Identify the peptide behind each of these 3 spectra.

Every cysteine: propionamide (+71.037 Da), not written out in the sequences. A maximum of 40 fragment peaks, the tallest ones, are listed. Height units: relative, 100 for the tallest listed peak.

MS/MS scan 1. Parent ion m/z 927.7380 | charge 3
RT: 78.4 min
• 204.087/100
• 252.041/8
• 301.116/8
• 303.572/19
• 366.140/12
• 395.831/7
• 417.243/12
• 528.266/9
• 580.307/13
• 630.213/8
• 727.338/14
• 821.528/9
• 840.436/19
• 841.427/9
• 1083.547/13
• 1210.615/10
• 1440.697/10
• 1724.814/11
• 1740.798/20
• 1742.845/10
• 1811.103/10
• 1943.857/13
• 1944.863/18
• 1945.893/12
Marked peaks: 204.087 HexNAc oxonium, 301.116 b3, 366.140 HexHexNAc oxonium, 417.243 y3, 580.307 y4, 727.338 y5, 840.436 y6, 1210.615 y9, 1440.697 y11, 1740.798 Y0, 1943.857 Y1, 1944.863 Y1 isotope
Leading candidate: DNATEQEILM[Oxidation]YLER carrying about 1038 Da of N-glycan of unsettled composition, taking the precursor as the M+2 isotope peak [strong]

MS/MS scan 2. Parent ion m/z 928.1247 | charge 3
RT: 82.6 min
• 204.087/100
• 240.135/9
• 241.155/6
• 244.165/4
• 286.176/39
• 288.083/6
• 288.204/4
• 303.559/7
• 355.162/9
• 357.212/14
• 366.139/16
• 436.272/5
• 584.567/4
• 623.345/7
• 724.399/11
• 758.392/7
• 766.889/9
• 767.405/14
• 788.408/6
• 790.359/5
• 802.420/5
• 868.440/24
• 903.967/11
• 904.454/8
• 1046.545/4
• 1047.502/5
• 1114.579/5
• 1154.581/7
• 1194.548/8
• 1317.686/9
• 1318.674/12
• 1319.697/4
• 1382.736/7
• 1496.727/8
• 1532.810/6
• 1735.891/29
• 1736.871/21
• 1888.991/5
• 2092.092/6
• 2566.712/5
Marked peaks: 204.087 HexNAc oxonium, 240.135 int APA, 286.176 b3, 288.204 y2, 355.162 int PAAD, 357.212 b4, 366.139 HexHexNAc oxonium, 623.345 y5, 724.399 y6, 758.392 y15-NH3^2+, 802.420 y16^2+, 1046.545 Y1^2+, 1532.810 y15, 1888.991 Y0, 2092.092 Y1
Leading candidate: SVVAPAADGGLNLTSTFLR carrying about 892 Da of N-glycan of unsettled composition, taking the precursor as the M+1 isotope peak [strong]

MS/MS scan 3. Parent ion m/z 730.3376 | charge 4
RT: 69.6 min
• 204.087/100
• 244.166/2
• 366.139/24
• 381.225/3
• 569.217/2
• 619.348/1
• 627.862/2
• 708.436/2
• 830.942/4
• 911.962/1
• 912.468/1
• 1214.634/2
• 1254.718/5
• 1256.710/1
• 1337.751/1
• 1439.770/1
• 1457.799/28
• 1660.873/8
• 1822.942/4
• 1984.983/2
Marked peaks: 204.087 HexNAc oxonium, 244.166 y2, 366.139 HexHexNAc oxonium, 381.225 y3, 627.862 Y0^2+, 708.436 y6, 830.942 Y2^2+, 911.962 Y3^2+, 912.468 Y3^2+ isotope, 1254.718 Y0, 1457.799 Y1, 1660.873 Y2, 1822.942 Y3, 1984.983 Y4
Leading candidate: ATFN[Glycan:HexNAc5Hex4]ITLIHPK [strong]

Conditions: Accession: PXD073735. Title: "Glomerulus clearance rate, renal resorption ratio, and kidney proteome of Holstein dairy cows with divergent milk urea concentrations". Material from Bos taurus was analysed. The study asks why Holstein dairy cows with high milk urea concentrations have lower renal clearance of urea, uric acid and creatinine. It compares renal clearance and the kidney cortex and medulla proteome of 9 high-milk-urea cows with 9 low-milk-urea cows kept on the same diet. Experimental condition: strain: German Holstein; material: kidney cortex and medulla; medium: total mixed ration, 15% crude protein. Enzyme: trypsin. The measurements were made on Q Exactive HF.